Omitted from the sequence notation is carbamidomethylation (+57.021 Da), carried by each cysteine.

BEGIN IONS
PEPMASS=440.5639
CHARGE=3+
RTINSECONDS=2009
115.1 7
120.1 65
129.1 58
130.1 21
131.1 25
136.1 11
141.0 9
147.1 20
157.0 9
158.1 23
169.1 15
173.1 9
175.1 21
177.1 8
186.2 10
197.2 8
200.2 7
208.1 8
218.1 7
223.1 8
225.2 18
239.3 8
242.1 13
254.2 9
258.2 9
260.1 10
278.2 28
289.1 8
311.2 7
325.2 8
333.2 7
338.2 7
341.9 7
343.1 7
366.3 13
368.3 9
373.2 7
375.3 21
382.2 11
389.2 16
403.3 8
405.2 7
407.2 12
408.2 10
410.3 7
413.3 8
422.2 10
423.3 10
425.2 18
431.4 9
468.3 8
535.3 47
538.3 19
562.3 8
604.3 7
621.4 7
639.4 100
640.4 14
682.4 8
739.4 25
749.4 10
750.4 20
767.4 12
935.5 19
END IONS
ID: NAAKPVGFGAEMK
ID confidence: 99%
Other possibilities: none found
Calculated mass: 1318.6704 Da | Precursor mass error: -0.4 ppm | Bond coverage: 8 of 12 | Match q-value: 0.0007 | Neutral mass: 1318.670 Da
Fragment assignments:
120.1,immonium F
129.1,y1-H2O or b3++
147.1,y1
158.1,a2
169.1,b2-NH3
186.2,b2
278.2,y2
341.9,y6++
389.2,y3-H2O
407.2,y3
468.3,y9++
535.3,y5
621.4,b7-NH3
682.4,y6
739.4,y7
767.4,b8-H2O
935.5,y9

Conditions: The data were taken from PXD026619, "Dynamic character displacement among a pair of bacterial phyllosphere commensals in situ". Species listed for the study: Rhizobium sp. Leaf68 and Sphingomonas sp. Leaf257. The proteins were cleaved with trypsin. Fragmentation was carried out by HCD, with Orbitrap Fusion as the instrument. Low-resolution MS/MS; allow 0.5 m/z on fragment masses.